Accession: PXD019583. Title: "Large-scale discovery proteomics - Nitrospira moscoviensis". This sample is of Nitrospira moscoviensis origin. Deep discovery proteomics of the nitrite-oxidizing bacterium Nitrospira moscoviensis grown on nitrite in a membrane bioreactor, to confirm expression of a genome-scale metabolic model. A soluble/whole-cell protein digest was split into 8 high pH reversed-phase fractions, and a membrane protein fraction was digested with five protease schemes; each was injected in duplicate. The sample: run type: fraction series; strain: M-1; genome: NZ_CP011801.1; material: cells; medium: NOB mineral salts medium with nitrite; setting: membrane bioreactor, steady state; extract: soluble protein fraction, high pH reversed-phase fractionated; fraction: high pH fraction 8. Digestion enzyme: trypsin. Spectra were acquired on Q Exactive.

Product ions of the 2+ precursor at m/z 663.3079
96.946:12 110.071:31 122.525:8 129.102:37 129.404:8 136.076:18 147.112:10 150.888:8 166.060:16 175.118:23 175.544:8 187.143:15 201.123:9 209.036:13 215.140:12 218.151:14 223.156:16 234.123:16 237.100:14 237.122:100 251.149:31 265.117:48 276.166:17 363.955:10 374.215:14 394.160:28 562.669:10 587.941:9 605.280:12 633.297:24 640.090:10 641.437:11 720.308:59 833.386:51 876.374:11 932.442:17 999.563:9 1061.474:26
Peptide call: TYEVLGC(+57.02)EGAAR
Match probability: 99%
Modified residues: carbamidomethylation on C7 | Theoretical neutral mass: 1324.6082 Da | Error: -5.2 ppm | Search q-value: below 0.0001 | Protein's organism: Nitrospira moscoviensis | Measured neutral mass: 1324.601 Da
Peak labels: 175.118 y1, 374.215 y4, 720.308 y7, 833.386 y8, 265.117 b2, 394.160 b3, 237.122 a2, 136.076 imm Y